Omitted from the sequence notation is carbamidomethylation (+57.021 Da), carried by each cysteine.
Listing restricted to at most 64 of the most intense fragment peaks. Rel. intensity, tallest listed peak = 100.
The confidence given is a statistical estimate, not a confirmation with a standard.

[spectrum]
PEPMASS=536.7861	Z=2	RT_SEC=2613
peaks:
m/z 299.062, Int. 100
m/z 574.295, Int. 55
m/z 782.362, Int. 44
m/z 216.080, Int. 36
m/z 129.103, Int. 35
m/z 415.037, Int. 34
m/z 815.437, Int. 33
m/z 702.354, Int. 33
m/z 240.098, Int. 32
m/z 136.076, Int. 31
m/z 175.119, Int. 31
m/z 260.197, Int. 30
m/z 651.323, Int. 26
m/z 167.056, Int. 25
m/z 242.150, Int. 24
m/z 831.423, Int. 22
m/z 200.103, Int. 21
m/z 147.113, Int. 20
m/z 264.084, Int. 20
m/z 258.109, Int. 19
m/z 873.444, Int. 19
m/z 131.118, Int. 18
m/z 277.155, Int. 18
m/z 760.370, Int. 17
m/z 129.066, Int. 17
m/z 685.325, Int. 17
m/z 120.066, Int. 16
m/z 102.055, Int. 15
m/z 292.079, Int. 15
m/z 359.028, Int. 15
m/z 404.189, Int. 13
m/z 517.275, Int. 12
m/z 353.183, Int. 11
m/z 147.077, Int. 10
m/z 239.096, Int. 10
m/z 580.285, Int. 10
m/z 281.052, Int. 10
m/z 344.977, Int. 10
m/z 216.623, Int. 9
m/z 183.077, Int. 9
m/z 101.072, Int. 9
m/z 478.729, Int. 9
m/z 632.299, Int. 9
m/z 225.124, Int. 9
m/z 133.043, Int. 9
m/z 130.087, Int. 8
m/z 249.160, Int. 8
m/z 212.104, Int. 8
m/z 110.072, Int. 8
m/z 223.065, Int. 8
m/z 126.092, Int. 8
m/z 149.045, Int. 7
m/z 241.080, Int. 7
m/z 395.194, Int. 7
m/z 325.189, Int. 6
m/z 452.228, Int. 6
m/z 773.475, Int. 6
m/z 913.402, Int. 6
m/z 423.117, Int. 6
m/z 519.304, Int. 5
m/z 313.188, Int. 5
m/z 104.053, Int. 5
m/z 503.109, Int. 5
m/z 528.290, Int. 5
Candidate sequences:
  LQAANAEDIK (very likely)
Mods: none | Molecular formula: C45H77N13O17 | Precursor error: +1.5 ppm | Share of listed intensity explained: 16% | Bonds covered: 4 of 9 | From protein: Nucleobindin-1 (NUCB1, Q02818) | Organism: Homo sapiens | Neutral mass: 1071.558 Da | Stretches of unproven order: L1-Q2, A4-D8
Marked peaks: 129.103 -> y1-18, 260.197 -> y2, 242.150 -> b2, 831.423 -> y8, 147.113 -> y1, 102.055 -> Imm-E, 101.072 -> Imm-Q, 225.124 -> b2-17, 130.087 -> y1-17, 313.188 -> b3
Probable second peptide in the scan: CMMAQYNR [z=2] - 175.119 -> y1, 292.079 -> b2, 423.117 -> b3, 452.228 -> y3, 580.285 -> y4, 651.323 -> y5, 782.362 -> y6, 913.402 -> y7

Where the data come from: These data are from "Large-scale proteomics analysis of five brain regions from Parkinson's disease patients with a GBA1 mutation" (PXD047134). Biological source: Homo sapiens. Non-targeted proteomics of post-mortem brain tissue from Parkinson's disease patients with a GBA1 mutation, idiopathic Parkinson's disease patients and matched controls. The study asks how protein levels and pathways differ between these groups across five brain regions. Recorded for this sample: material: brain tissue; clinical group: idiopathic Parkinson's disease. The protease here was trypsin. The measurements used Q Exactive HF as the mass spectrometer and HCD for fragmentation.